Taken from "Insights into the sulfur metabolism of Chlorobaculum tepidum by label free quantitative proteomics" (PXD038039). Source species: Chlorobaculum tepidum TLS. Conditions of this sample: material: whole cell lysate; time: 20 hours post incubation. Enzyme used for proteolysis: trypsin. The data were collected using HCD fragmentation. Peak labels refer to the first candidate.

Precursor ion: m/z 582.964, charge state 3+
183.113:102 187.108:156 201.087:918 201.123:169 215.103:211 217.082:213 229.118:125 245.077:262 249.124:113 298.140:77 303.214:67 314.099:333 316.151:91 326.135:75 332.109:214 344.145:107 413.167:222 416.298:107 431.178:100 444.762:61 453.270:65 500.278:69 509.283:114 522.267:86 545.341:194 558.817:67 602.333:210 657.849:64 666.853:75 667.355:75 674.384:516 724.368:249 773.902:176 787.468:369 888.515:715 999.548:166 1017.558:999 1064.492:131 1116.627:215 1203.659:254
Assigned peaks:
303.214: y2
416.298: y3
545.341: y4
674.384: y5
787.468: y6
888.515: y7
444.762: y7++
1017.558: y8
509.283: y8++
1116.627: y9
558.817: y9++
1203.659: y10
602.333: y10++
666.853: y11++
724.368: y12++
773.902: y13++
201.087: b2
999.548: y8-H2O
500.278: y8-H2O++
657.849: y11-H2O++
187.108: int(SV)
201.123: int(EV-CO)
215.103: int(VD)
217.082: int(ES)
229.118: int(EV)
245.077: int(DE)
298.140: int(ESV-H2O)
314.099: int(DES-H2O)
316.151: int(ESV)
326.135: int(EVD-H2O)
332.109: int(DES)
344.145: int(EVD)
431.178: int(VDES)
667.355: y11++ M+1
Proposed sequence: AEVDESVETIEELKR
Estimated probability: 0.99
Theoretical neutral mass: 1745.8683 Da
Matched intensity: 92%
Backbone bonds with an ion: 12 of 14
Source protein: Helicase HerA central domain-containing protein (CT1094, Q8KDF6)
Location: 757-771
Organism: Chlorobaculum tepidum